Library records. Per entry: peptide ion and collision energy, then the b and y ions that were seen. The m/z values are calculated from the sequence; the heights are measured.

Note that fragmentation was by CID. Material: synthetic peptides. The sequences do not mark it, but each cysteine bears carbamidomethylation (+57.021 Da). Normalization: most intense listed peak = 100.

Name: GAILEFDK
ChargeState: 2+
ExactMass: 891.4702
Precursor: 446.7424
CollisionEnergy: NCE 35
mz_values: [129.066, 147.113, 242.150, 262.140, 326.171, 355.234, 382.713, 409.208, 418.232, 484.277, 538.251, 631.345, 651.335, 746.372, 764.419]
intensity_values: [1, 2, 35, 4, 1, 25, 100, 14, 1, 10, 53, 4, 100, 6, 35]
label: ["b2", "y1", "b3", "y2", "y5(2+)", "b4", "y6(2+)", "y3", "y7(2+)", "b5", "y4", "b6", "y5", "b7", "y6"]

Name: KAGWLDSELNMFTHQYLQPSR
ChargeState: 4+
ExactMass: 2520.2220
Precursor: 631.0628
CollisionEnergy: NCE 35
mz_values: [180.106, 200.139, 222.124, 244.135, 257.161, 262.151, 300.677, 336.179, 359.204, 377.196, 379.695, 382.208, 426.219, 443.240, 444.217, 446.238, 469.899, 487.262, 500.759, 507.914, 514.767, 544.261, 545.608, 556.324, 557.780, 565.291, 588.623, 600.346, 617.633, 623.300, 638.825, 641.302, 655.976, 671.351, 678.996, 693.670, 696.834, 704.346, 721.682, 747.358, 755.697, 758.383, 761.367, 763.410, 774.704, 783.044, 798.383, 817.909, 879.917, 882.430, 887.426, 891.468, 925.946, 961.449, 983.460, 1000.510, 1017.991, 1028.527, 1082.020, 1114.553, 1129.575, 1130.546, 1161.552, 1245.593]
intensity_values: [1, 1, 1, 4, 1, 1, 1, 2, 58, 1, 1, 2, 3, 7, 12, 6, 13, 54, 12, 16, 18, 6, 16, 11, 16, 32, 6, 26, 25, 26, 16, 31, 3, 10, 16, 4, 13, 42, 8, 6, 3, 10, 100, 8, 5, 3, 7, 27, 27, 12, 16, 4, 5, 70, 4, 9, 17, 1, 5, 4, 1, 1, 1, 1]
label: ["y3(2+)", "b2", "b4(2+)", "y4(2+)", "b3", "y2", "y5(2+)", "b6(2+)", "y3", "y9(3+)", "b7(2+)", "y6(2+)", "y10(3+)", "b4", "b8(2+)", "y7(2+)", "y11(3+)", "y4", "b9(2+)", "y12(3+)", "y8(2+)", "b14(3+)", "y13(3+)", "b5", "b10(2+)", "y9(2+)", "y14(3+)", "y5", "y15(3+)", "b11(2+)", "y10(2+)", "b16(3+)", "y16(3+)", "b6", "b17(3+)", "y17(3+)", "b12(2+)", "y11(2+)", "b18(3+)", "b13(2+)", "y18(3+)", "b7", "y12(2+)", "y6", "y19(3+)", "b20(3+)", "y20(3+)", "y13(2+)", "b15(2+)", "y14(2+)", "b8", "y7", "y15(2+)", "b16(2+)", "y16(2+)", "b9", "b17(2+)", "y8", "b18(2+)", "b10", "y9", "b19(2+)", "y19(2+)", "b11"]

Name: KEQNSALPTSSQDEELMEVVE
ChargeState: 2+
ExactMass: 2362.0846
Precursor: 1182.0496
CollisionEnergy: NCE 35
mz_values: [346.197, 386.203, 475.240, 500.246, 572.286, 587.278, 606.280, 636.315, 658.315, 719.364, 758.350, 771.400, 848.407, 868.452, 879.413, 944.933, 969.500, 977.450, 1009.455, 1056.532, 1058.989, 1092.477, 1108.523, 1143.564, 1220.535, 1271.623, 1307.567, 1386.650, 1394.599, 1495.647, 1515.692, 1592.700, 1644.735, 1705.784, 1757.819, 1776.821, 1863.853, 1888.859]
intensity_values: [1, 1, 2, 3, 1, 3, 3, 2, 11, 2, 2, 100, 2, 3, 2, 6, 14, 4, 23, 9, 64, 2, 69, 7, 1, 5, 3, 5, 2, 2, 6, 88, 7, 9, 9, 1, 1, 10]
label: ["y3", "b3", "y4", "b4", "b11(2+)", "b5", "y5", "b12(2+)", "b6", "y6", "b14(2+)", "b7", "y7", "b8", "b16(2+)", "b17(2+)", "b9", "y8", "b18(2+)", "b10", "b19(2+)", "y9", "b20(2+)", "b11", "y10", "b12", "y11", "b13", "y12", "y13", "b14", "y14", "b15", "y15", "b16", "y16", "y17", "b17"]

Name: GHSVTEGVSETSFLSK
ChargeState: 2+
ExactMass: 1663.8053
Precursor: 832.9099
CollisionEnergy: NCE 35
mz_values: [234.145, 282.120, 347.229, 381.188, 384.188, 449.729, 482.236, 494.297, 499.264, 581.329, 586.265, 592.296, 611.278, 668.300, 682.377, 692.354, 716.341, 735.870, 759.857, 767.368, 811.420, 854.400, 898.452, 983.443, 997.520, 1054.542, 1084.491, 1171.523, 1183.584, 1284.632, 1318.591, 1383.700, 1431.675, 1470.732, 1518.707]
intensity_values: [2, 6, 6, 8, 2, 1, 13, 6, 1, 15, 4, 4, 41, 15, 34, 15, 12, 6, 28, 80, 92, 13, 100, 12, 21, 84, 11, 7, 40, 68, 8, 37, 19, 51, 10]
label: ["y2", "b3", "y3", "b4", "b8(2+)", "y8(2+)", "b5", "y4", "y9(2+)", "y5", "b12(2+)", "y11(2+)", "b6", "b7", "y6", "y13(2+)", "b14(2+)", "y14(2+)", "b15(2+)", "b8", "y7", "b9", "y8", "b10", "y9", "y10", "b11", "b12", "y11", "y12", "b13", "y13", "b14", "y14", "b15"]

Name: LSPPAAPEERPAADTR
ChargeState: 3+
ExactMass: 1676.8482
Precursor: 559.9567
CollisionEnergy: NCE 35
mz_values: [175.119, 201.123, 267.138, 276.167, 298.176, 391.194, 393.714, 395.229, 458.236, 462.231, 466.266, 522.757, 524.775, 533.268, 537.303, 571.283, 573.301, 606.802, 608.820, 630.321, 634.356, 642.321, 644.338, 690.847, 701.852, 739.373, 763.398, 782.889, 786.422, 915.464, 1048.542]
intensity_values: [1, 7, 1, 29, 1, 1, 1, 1, 4, 1, 2, 15, 2, 1, 4, 5, 1, 2, 2, 2, 1, 4, 1, 27, 25, 100, 1, 4, 1, 1, 1]
label: ["y1", "b2", "y5(2+)", "y2", "b3", "y3", "y7(2+)", "b4", "y8(2+)", "y4", "b5", "y9(2+)", "b10(2+)", "y5", "b6", "y10(2+)", "b11(2+)", "y11(2+)", "b12(2+)", "y6", "b7", "y12(2+)", "b13(2+)", "y13(2+)", "b14(2+)", "y14(2+)", "b8", "y15(2+)", "y7", "y8", "b10"]

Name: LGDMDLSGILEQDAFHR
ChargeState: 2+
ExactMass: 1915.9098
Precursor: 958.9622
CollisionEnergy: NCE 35
mz_values: [286.140, 312.178, 417.180, 459.246, 508.251, 530.283, 532.207, 564.793, 593.304, 636.820, 645.291, 645.310, 693.362, 732.323, 750.876, 773.369, 789.345, 816.396, 873.909, 902.411, 902.420, 902.429, 1015.496, 1015.513, 1128.580, 1144.555, 1185.601, 1272.614, 1272.633, 1385.717, 1387.641, 1458.678, 1500.744, 1605.746, 1631.785, 1742.805]
intensity_values: [2, 6, 1, 11, 1, 27, 10, 2, 2, 5, 24, 24, 13, 7, 8, 35, 8, 36, 19, 77, 77, 77, 100, 100, 15, 9, 50, 62, 62, 21, 15, 4, 5, 4, 1, 10]
label: ["b3", "y2", "b4", "y3", "y8(2+)", "y4", "b5", "y9(2+)", "y10(2+)", "y11(2+)", "b6", "y5", "y12(2+)", "b7", "y13(2+)", "y6", "b8", "y14(2+)", "y15(2+)", "y7", "y16(2+)", "b9", "y8", "b10", "y9", "b11", "y10", "b12", "y11", "y12", "b13", "b14", "y13", "b15", "y14", "b16"]

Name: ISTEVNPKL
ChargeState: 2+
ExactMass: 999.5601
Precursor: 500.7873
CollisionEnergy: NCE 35
mz_values: [201.123, 260.197, 302.171, 350.205, 357.250, 400.729, 431.214, 435.240, 444.245, 471.293, 530.282, 570.361, 644.325, 699.404, 741.378, 800.451, 869.473, 887.483]
intensity_values: [28, 5, 1, 3, 27, 29, 10, 23, 10, 35, 21, 38, 15, 22, 5, 100, 16, 26]
label: ["b2", "y2", "b3", "y6(2+)", "y3", "y7(2+)", "b4", "b8(2+)", "y8(2+)", "y4", "b5", "y5", "b6", "y6", "b7", "y7", "b8", "y8"]